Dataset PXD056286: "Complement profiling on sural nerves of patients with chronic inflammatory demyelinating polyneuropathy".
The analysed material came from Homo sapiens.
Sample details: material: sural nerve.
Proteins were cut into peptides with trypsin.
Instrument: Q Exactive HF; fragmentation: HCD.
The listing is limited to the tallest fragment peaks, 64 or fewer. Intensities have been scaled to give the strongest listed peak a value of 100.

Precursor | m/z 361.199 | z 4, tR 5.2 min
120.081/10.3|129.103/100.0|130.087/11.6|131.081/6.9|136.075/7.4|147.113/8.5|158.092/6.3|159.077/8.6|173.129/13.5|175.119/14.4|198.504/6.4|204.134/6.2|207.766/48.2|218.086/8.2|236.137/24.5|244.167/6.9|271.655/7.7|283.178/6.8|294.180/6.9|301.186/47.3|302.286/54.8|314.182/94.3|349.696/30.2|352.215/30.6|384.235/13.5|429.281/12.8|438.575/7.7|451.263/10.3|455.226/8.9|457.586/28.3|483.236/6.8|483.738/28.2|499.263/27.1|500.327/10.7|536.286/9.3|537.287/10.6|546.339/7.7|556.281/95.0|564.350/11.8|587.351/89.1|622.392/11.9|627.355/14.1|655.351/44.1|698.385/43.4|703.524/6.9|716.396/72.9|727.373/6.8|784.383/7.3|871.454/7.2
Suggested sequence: AGDRGLGVESAKGPK, 99%
PTMs: none | Molecular formula: C60H104N20O21 | Calculated monoisotopic mass: 1440.7685 Da | Protein's organism: Homo sapiens | Measured neutral mass: 1440.767 Da | Residues whose order the peaks leave open: D3-V8
Annotated peaks: 147.113 (y1), 244.167 (y2), 301.186 (y3), 429.281 (y4), 500.327 (y5), 587.351 (y6), 294.180 (y6++), 716.396 (y7), 438.575 (y13+++), 457.586 (y14+++), 129.103 (y1-H2O), 130.087 (y1-NH3), 283.178 (y3-H2O), 698.385 (y7-H2O), 349.696 (y7-H2O++), 384.235 (int(RGLG))